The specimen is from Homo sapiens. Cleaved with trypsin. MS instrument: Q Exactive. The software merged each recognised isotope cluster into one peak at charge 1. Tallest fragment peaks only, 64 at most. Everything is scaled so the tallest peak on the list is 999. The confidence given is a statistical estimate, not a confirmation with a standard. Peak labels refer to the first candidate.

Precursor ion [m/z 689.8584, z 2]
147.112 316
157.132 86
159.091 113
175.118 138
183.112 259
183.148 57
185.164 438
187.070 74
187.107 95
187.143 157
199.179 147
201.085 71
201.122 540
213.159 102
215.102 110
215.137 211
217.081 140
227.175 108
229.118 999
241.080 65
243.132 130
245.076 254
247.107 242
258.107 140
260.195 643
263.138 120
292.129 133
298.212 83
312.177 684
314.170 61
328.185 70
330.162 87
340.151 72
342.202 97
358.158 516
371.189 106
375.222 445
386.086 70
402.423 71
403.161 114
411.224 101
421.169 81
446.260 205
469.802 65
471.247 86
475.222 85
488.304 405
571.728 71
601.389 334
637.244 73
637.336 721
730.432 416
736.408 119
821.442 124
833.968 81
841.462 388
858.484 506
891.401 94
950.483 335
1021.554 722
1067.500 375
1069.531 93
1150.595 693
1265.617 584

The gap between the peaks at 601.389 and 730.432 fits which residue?
The step is 129.043; glutamate (E) has residue mass 129.043 and matches it.

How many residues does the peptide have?
It has 11 residues.

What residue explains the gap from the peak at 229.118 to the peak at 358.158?
For a gap of 129.040, the match is glutamate (E), with residue mass 129.043.

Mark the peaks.
147.112 = y1, 199.179 = internal-LL-CO, 201.122 = a2, 215.137 = internal-EL-CO, 217.081 = internal-DE-CO, 227.175 = internal-LL, 229.118 = b2, 243.132 = internal-EL, 245.076 = internal-DE, 258.107 = internal-QE, 260.195 = y2, 292.129 = internal-YQ, 330.162 = a3, 340.151 = b3-H2O, 342.202 = internal-LLD, 358.158 = b3, 371.189 = internal-QEL, 375.222 = y3, 403.161 = internal-EYQ-H2O, 421.169 = internal-EYQ, 488.304 = y4, 601.389 = y5, 730.432 = y6, 841.462 = y7-NH3, 858.484 = y7, 891.401 = b7, 1021.554 = y8, 1150.595 = y9, 1265.617 = y10

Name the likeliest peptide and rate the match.
1) LDEYQELLDIK | 99%